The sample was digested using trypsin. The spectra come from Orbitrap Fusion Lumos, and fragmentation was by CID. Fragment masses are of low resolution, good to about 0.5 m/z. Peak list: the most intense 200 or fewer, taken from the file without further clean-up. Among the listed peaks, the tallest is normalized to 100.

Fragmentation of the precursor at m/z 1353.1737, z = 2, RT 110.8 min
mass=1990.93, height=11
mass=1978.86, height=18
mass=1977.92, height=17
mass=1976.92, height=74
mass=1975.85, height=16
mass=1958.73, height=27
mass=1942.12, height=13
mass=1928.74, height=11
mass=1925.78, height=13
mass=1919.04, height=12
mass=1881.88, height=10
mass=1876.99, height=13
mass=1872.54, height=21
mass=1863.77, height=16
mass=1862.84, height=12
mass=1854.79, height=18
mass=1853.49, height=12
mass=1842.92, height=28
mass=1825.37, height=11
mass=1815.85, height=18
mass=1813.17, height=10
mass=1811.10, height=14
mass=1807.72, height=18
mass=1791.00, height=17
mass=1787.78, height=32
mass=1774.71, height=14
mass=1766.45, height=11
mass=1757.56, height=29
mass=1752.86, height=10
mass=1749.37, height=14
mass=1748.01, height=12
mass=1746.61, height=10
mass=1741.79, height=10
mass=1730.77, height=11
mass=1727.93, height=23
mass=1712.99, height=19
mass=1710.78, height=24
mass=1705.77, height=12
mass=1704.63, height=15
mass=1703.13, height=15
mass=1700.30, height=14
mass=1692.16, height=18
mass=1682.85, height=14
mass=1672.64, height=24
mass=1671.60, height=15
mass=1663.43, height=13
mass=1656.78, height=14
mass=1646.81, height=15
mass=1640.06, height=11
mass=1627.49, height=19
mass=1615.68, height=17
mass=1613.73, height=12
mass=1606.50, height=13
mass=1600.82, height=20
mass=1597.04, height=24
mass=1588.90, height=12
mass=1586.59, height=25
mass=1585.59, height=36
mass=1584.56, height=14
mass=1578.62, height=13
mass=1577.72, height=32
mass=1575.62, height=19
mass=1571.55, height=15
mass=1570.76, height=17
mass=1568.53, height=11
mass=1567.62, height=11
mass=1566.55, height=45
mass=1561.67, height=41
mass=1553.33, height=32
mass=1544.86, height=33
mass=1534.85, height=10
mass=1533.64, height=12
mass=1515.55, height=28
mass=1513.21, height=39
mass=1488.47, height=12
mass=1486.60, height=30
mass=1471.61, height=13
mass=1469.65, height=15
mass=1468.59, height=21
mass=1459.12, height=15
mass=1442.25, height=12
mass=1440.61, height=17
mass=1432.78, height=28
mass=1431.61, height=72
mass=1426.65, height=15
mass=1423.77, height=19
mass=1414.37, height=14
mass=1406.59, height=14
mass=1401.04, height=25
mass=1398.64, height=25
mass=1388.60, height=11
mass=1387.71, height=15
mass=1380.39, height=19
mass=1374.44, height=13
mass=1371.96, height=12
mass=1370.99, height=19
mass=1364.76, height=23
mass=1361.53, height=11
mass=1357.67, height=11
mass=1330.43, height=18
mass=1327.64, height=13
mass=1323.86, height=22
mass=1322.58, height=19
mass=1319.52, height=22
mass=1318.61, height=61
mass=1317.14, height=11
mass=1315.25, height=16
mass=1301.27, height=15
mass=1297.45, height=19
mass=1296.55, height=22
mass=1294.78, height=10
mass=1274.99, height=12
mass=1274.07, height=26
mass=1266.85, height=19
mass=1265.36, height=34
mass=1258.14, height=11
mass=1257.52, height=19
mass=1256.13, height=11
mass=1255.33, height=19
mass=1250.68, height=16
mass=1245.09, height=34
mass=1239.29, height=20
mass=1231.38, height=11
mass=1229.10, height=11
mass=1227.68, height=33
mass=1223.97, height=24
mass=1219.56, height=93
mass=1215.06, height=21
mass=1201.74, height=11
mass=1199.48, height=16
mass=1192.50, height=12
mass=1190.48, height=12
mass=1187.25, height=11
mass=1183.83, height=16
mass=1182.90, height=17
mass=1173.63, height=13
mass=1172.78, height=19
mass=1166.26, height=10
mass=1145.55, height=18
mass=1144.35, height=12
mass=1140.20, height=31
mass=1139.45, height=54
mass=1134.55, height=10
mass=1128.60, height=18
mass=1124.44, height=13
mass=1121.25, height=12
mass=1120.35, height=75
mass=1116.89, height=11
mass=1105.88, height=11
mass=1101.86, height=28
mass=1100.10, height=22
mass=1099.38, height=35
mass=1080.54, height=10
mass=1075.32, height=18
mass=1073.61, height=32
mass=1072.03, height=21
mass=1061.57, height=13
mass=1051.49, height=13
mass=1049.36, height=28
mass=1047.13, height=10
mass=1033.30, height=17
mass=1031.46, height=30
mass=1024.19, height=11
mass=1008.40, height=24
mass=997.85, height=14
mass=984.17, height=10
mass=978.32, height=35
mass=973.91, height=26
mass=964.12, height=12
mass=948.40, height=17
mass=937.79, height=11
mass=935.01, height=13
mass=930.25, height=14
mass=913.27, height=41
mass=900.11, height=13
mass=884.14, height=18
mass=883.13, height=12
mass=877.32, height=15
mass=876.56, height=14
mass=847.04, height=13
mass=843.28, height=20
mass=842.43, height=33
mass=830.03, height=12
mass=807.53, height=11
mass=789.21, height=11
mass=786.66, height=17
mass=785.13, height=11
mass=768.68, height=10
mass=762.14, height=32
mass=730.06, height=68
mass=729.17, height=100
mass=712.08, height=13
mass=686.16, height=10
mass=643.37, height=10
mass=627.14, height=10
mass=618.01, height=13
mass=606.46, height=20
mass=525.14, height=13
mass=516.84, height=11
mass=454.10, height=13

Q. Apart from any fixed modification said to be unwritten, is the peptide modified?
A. No reportable modification.

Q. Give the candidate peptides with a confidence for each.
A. NMITGAAQMDGAILVVAATDGVMAQTR [99%]

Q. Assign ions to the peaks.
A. 762.14 y(7), 877.32 y(8), 978.32 y(9), 1033.30 b(10), 1049.36 y(10), 1120.35 y(11), 1121.25 y(11) isotope, 1144.35 b(12)-NH3, 1219.56 y(12), 1318.61 y(13), 1319.52 y(13) isotope, 1431.61 y(14), 1432.78 y(14) isotope, 1468.59 b(15)-H2O, 1469.65 b(15)-H2O isotope, 1486.60 b(15), 1544.86 y(15), 1585.59 b(16), 1586.59 b(16) isotope, 1615.68 y(16), 1656.78 b(17), 1672.64 y(17), 1787.78 y(18), 1925.78 b(20)-H2O

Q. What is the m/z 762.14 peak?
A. That peak, m/z 762.14, is y(7): the last 7 residues (GVMAQTR), charge 1+.

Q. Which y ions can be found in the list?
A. y7, y8, y9, y10, y11, y12, y13, y14, y15, y16, y17 and y18.

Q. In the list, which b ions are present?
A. b10, b15, b16 and b17.

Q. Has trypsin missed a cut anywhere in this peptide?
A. No, none.